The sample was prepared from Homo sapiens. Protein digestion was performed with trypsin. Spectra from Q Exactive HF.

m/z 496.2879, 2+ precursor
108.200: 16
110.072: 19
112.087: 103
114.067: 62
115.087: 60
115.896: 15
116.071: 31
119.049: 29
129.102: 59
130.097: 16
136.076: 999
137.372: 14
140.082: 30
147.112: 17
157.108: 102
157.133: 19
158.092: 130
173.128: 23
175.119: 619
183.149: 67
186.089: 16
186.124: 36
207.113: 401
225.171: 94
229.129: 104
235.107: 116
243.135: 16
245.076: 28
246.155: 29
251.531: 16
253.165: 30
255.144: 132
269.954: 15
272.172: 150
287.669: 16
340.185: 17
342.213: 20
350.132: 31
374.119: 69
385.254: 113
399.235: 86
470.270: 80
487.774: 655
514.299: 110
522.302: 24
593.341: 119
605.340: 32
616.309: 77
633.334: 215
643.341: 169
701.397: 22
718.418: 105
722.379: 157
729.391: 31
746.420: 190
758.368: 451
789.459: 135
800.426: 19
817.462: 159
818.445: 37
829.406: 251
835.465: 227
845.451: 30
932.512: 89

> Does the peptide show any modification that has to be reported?
No.

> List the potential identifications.
RLEAYLAR [high]

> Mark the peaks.
immonium Y 136.076 | precursor-NH3++ 487.774 | y(1) 175.119 | y(7) 835.465 | b(5) 633.334 | b(6) 746.420 | b(7) 817.462 | y(6) 722.379 | a(7) 789.459 | y(1)-NH3 158.092 | y(5) 593.341 | a(6) 718.418 | y(2)-NH3 229.129 | immonium R-NH3 112.087 | y(1)-H2O 157.108 | b(3) 399.235 | b(4) 470.270 | b(5)-NH3 616.309 | y(7)-NH3 818.445 | a(5) 605.340 | b(6)-NH3 729.391 | b(2)-NH3 253.165 | y(2) 246.155 | y(4) 522.302 | y(3)-NH3 342.213 | b(7)-NH3 800.426 | LE internal 243.135
Likely also present: YADEEIPR/2 at m/z 496.74, with b(2) 235.107 | y(2) 272.172 | b(3) 350.132 | y(3) 385.254 | y(4) 514.299 | y(5) 643.341 | y(6) 758.368 | y(7) 829.406